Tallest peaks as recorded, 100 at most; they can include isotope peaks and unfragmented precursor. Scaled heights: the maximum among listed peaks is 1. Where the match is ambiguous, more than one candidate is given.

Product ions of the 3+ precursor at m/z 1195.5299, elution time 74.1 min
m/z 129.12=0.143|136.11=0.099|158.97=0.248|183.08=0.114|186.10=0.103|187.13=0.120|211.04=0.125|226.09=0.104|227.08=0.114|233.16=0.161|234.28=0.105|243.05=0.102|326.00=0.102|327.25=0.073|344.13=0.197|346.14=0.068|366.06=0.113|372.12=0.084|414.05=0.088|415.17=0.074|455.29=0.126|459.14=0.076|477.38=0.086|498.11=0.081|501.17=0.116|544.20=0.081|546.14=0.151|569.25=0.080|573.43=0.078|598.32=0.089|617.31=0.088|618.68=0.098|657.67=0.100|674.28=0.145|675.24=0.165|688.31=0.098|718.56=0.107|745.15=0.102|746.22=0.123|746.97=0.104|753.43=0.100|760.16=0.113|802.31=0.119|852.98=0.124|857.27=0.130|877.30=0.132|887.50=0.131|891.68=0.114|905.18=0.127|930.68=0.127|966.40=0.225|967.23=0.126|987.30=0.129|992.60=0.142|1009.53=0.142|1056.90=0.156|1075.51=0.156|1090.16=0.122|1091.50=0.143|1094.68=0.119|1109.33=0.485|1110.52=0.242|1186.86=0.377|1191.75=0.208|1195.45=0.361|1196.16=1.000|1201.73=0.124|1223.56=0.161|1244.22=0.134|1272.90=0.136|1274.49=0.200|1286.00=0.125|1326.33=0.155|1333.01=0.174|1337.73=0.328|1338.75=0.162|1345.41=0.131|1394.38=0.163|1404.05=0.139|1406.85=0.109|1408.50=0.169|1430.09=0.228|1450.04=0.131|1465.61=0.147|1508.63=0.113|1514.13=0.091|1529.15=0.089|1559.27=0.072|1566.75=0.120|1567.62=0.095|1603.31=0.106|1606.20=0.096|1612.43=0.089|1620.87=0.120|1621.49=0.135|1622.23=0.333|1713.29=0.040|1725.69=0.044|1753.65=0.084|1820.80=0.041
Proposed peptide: ASGQPQSAAASGDKAFEDWLNDDLGSYQ[Deamidated]GAQENR
Estimated confidence: moderate, 70%
Precursor neutral mass: 3583.568 Da
Ions assigned:
1430.09	y26++
966.40	y8
344.13	b4
1394.38	y25++
1223.56	y11
546.14	y4
1465.61	y27++
674.28	y6
1009.53	b20++
1621.49	y30++
877.30	y23+++
967.23	y8 iso1
802.31	b17++
1508.63	y28++
136.11	Y immonium
617.31	y5
569.25	b6

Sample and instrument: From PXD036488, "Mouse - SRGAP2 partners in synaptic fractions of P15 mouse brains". Species of origin: Mus musculus. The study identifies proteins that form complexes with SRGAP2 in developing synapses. The sample: strain: Swiss; material: brain synaptic membrane fraction; time: postnatal day 15; extract: co-immunoprecipitation, on-bead tryptic digest. Enzyme: trypsin. MS2 spectra: HCD, acquired on Orbitrap Fusion. Fragments were measured at unit resolution, so match them within 0.5 m/z.